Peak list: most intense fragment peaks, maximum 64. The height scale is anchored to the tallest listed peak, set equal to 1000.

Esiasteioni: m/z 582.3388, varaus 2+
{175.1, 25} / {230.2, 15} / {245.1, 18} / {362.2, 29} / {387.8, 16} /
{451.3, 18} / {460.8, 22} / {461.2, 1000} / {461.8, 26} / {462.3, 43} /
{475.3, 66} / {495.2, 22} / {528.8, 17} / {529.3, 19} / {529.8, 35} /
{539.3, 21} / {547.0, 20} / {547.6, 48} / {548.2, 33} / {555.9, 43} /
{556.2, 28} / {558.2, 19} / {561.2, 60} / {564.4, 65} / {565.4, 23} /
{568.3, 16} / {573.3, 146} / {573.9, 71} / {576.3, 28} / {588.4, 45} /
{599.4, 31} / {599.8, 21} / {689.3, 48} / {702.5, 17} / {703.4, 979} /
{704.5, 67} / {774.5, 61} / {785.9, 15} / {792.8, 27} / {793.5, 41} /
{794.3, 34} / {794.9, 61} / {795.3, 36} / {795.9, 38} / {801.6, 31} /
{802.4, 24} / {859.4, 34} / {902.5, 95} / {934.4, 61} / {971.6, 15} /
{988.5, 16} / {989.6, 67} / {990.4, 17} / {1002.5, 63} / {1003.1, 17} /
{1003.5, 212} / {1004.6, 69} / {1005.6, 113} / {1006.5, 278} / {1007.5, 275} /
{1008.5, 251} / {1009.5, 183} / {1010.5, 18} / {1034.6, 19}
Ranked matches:
  [+304.2071]-GLLDAQSR | secure, 99%
Calculated monoisotopic mass: 1162.6631 Da; Precursor error: -0.0 ppm; Share of listed intensity explained: 50%; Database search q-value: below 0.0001; Order taken from the database: none
What each peak is:
y1: 175.1
y4: 461.2
y5: 576.3
y6: 689.3
b1: 362.2
b2: 475.3
b3: 588.4
b4: 703.4
b5: 774.5
b6: 902.5
b7: 989.6
precursor-H2O++: 573.3
b4 isotope: 704.5
b7 isotope: 990.4

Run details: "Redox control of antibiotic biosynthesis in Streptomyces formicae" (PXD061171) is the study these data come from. The sample originates from Streptomyces formicae. The sample: material: whole-cell biomass; medium: SFM agar; time: 5 days growth. The proteins had been digested by trypsin. Acquisition details: instrument Orbitrap Eclipse, fragmentation CID. Fragment masses are of low resolution, good to about 0.5 m/z.